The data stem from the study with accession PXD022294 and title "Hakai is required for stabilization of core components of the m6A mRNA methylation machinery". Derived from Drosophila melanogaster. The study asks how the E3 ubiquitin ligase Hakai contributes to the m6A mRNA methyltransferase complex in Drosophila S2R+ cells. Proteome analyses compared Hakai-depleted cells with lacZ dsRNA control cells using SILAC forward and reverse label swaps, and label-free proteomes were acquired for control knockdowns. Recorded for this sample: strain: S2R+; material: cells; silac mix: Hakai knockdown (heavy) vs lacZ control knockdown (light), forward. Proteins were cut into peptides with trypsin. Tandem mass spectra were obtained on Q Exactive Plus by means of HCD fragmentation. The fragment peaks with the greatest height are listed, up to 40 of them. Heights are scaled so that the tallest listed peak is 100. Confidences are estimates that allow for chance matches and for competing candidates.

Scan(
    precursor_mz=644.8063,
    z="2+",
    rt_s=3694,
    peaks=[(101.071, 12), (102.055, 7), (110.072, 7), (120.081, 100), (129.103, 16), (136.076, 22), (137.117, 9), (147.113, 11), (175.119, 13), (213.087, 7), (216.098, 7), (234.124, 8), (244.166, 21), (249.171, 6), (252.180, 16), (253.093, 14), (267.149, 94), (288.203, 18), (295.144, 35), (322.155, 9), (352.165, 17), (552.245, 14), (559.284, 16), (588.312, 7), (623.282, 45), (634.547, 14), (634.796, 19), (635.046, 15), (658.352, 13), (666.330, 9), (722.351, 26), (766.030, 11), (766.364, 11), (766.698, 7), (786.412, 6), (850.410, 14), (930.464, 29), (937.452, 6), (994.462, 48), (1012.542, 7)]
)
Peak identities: 175.119 is y1 +R, 322.155 is y2 +M[Oxidation], 552.245 is y4 +TQ[Deamidated], 623.282 is y5 +A, 722.351 is y6 +V, 850.410 is y7 +Q, 994.462 is y9 +GS, 295.144 is b2 +FF, 352.165 is b3 +G, 666.330 is b6 +SQV, 559.284 is y5-64, 658.352 is y6-64, 786.412 is y7-64, 930.464 is y9-64, 267.149 is a2, 216.098 is internal SQ, 101.071 is imm. Q, 120.081 is imm. F
Likeliest peptide: FFGSQVATQ[Deamidated]M[Oxidation]R 0.98
PTMs: deamidation on Q9 and oxidation on M10
Molecular formula: C56H85N15O18S
Calculated mass: 1287.5918 Da
Error: +4.9 ppm
Intensity explained: 66%
Precursor neutral mass: 1287.598 Da